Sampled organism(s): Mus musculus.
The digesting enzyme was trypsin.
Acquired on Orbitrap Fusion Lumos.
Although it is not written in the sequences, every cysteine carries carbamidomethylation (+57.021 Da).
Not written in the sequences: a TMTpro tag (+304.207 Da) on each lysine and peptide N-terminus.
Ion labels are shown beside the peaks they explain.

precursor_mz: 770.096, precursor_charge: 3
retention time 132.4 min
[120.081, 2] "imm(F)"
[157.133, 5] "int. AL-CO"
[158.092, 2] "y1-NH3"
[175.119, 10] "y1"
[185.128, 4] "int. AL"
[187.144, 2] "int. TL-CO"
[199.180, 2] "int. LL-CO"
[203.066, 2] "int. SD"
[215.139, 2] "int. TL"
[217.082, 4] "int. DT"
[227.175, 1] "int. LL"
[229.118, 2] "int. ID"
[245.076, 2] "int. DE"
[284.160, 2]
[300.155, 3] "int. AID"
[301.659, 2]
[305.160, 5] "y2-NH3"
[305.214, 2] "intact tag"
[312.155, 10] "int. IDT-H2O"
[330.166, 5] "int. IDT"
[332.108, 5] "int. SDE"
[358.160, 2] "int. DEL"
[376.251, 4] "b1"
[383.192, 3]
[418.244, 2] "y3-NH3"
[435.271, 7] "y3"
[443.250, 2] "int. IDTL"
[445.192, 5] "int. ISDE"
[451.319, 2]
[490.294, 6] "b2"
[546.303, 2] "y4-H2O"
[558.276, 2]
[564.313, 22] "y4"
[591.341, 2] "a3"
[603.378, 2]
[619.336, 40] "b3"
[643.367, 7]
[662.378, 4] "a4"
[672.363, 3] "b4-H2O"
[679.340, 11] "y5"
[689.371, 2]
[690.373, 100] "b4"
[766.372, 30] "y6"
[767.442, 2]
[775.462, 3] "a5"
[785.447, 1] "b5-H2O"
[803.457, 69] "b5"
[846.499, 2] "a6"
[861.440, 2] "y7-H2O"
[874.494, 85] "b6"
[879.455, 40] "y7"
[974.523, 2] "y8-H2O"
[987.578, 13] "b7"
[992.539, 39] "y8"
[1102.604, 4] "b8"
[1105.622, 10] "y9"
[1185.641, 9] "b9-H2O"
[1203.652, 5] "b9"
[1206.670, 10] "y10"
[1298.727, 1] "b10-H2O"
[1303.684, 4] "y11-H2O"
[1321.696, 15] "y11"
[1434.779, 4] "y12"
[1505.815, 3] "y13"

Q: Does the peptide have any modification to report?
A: No reportable modification.

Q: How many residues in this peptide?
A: Residues: 18.

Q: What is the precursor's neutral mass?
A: From (m/z − 1.00728) × 3 we get 2307.266 Da.

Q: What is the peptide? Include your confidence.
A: ANEALAIDTLLISDELFR
Assignment confidence: 0.99

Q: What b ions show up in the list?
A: b1, b2, b3, b4, b5, b6, b7, b8 and b9.

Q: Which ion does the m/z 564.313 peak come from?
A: What appears at m/z 564.313 is y4, namely the last 4 residues (ELFR), charge 1+.

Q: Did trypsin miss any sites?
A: No.